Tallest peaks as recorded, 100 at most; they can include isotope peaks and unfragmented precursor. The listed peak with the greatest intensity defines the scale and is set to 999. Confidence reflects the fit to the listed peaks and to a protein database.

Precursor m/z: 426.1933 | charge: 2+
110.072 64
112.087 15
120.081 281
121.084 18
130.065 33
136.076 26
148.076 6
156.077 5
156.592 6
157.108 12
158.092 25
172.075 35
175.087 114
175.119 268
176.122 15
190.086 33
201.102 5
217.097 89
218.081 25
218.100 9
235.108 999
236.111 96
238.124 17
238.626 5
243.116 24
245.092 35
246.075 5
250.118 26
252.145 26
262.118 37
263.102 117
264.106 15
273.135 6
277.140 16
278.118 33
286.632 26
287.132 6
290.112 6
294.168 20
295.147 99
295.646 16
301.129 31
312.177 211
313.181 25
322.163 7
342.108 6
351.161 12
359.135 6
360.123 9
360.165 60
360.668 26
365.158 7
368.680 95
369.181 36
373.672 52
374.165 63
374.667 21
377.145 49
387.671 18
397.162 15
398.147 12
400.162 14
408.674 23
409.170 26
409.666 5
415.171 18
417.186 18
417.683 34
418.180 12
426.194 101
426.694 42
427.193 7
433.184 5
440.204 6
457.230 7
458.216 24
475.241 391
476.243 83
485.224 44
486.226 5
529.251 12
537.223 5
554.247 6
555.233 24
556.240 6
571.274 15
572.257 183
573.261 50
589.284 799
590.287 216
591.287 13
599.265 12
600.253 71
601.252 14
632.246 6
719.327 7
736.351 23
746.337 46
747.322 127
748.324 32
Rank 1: DFNYHR [near certain]
Calculated mass: 850.3722 Da
Precursor error: -0.2 ppm
Share of listed intensity explained: 80%
Bonds covered: 5 of 5
Protein match: Carboxypeptidase M (CPM, P14384)
Protein positions: 19-24
Taxon: Homo sapiens
Neutral mass: 850.372 Da
Order not fixed by the main ion series: none
Peaks accounted for:
- y1, 175.119
- y2, 312.177
- y3, 475.241
- y4, 589.284
- y4++, 295.147
- y5, 736.351
- y5++, 368.680
- b2, 263.102
- b3, 377.145
- y1-H2O, 157.108
- y1-NH3, 158.092
- y2-H2O, 294.168
- y3-H2O, 457.230
- y3-NH3, 458.216
- y4-H2O, 571.274
- y4-NH3, 572.257
- y4-NH3++, 286.632
- y5-NH3, 719.327
- y5-NH3++, 360.165
- b2-H2O, 245.092
- b3-H2O, 359.135
- b3-NH3, 360.123
- a2, 235.108
- prec-H2O++, 417.186
- prec-NH3++, 417.683
- prec++, 426.194
- int(FN), 262.118
- int(YH-CO), 273.135
- int(YH), 301.129
- int(NYH), 415.171
- immonium H, 110.072
- immonium R-NH3, 112.087
- immonium F, 120.081
- immonium Y, 136.076
- immonium F isotope, 121.084
- y1 isotope, 176.122
- a2 isotope, 236.111
- b2 isotope, 264.106
- y4-NH3++ isotope, 287.132
- y4++ isotope, 295.646
- y2 isotope, 313.181
- y5-NH3++ isotope, 360.668
- y5++ isotope, 369.181
- prec-NH3++ isotope, 418.180
- prec++ isotope, 426.694
- prec++ 2nd isotope, 427.193
- y3 isotope, 476.243
- y4-NH3 isotope, 573.261
- y4 isotope, 590.287
- y4 2nd isotope, 591.287

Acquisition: Sampled organism(s): Homo sapiens. MS/MS fragmentation: HCD.